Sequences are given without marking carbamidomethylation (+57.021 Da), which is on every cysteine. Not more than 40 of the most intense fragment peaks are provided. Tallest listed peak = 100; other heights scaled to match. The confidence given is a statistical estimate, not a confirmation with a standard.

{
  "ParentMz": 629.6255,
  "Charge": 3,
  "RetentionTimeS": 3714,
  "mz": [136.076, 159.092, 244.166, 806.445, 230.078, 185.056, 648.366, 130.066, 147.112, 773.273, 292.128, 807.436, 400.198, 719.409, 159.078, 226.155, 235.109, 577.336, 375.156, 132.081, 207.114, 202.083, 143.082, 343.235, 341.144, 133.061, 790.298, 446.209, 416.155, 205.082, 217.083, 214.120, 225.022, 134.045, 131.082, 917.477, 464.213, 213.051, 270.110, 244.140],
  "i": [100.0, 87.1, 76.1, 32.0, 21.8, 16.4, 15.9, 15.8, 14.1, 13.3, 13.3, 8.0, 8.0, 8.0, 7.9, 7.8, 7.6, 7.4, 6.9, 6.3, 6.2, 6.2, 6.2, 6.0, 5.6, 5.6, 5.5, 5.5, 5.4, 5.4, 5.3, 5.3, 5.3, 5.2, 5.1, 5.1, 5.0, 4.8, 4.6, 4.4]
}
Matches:
1. DNWSSEAYQSAASFVPK, probability 0.99
Modifications: none | Monoisotopic mass: 1885.8483 Da | Mass error: +3.4 ppm | Explained intensity: 80% | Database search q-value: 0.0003 | Neutral mass: 1885.855 Da | Residues the ladder does not order: D1-N2, S4-A7, Y8-Q9, S13-F14
Fragment ions: internal-SA-CO = 131.082, immonium Y = 136.076, internal-AA = 143.082, y1 = 147.112, internal-SA = 159.078, immonium W = 159.092, a2 = 202.083, internal-AY-CO = 207.114, b2-NH3 = 213.051, internal-SE = 217.083, y2-H2O = 226.155, b2 = 230.078, internal-AY = 235.109, y2 = 244.166, internal-YQ = 292.128, y3 = 343.235, b3 = 416.155, y5 = 577.336, y6 = 648.366, y7 = 719.409, b7-NH3 = 773.273, b7 = 790.298, y8 = 806.445, y9-NH3 = 917.477

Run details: The material is from Sordaria macrospora. Proteins were subjected to digestion with trypsin. Instrument and fragmentation method: Q Exactive HF, HCD.